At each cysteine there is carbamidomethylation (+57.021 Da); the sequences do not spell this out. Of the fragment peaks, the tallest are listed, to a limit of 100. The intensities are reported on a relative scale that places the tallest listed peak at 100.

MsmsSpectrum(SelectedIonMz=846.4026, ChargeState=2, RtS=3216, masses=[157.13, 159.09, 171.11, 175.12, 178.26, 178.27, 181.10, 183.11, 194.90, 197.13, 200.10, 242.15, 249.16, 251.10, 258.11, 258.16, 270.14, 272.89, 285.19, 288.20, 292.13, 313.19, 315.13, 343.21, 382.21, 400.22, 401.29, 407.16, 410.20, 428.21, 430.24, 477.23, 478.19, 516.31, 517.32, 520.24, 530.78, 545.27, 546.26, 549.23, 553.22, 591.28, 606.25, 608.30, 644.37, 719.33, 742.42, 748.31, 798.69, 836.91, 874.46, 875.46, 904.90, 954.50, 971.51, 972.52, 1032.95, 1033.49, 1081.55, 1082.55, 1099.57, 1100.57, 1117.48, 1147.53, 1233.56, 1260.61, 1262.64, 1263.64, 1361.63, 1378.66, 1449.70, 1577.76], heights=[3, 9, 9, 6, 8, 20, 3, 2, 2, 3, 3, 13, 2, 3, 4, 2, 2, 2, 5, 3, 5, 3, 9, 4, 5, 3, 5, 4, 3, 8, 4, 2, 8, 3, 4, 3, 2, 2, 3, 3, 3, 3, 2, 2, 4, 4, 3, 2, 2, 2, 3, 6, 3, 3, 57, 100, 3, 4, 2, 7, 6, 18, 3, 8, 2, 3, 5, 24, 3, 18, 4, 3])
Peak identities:
157.13: a2
175.12: y1
343.21: y3
430.24: y4
545.27: b5
742.42: y7
1033.49: y9
1147.53: y10
1260.61: y11
Matches: {"AISCLNCMAQLSPAR": "90%"}
Mods: only the fixed ones; Error: -2.8 ppm; Share of listed intensity explained: 7%; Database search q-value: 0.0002; Source protein: Wolframin (WFS1, A0A8I5NSY6); Position in protein: 842-856; Residues whose order the peaks leave open: A1-C4, C7-M8, A9-L11, P13-A14
Likely co-fragmented peptide: IGAADYQPTEQDILR, charge 2, m/z 845.42; its peaks: b2 171.11, b3 242.15, y2 288.20, b4 313.19, y3 401.29, b5 428.21, y4 516.31, b6 591.28, y5 644.37, b7 719.33, y7 874.46, y8 971.51, y9 1099.57, y10 1262.64

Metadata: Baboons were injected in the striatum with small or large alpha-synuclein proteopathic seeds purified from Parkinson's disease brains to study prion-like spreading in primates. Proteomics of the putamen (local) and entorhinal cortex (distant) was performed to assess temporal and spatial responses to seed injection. Sample conditions: organism: Papio (baboon). The digestion used trypsin. Peptides were fragmented with HCD and the spectra were recorded on Orbitrap Fusion Lumos.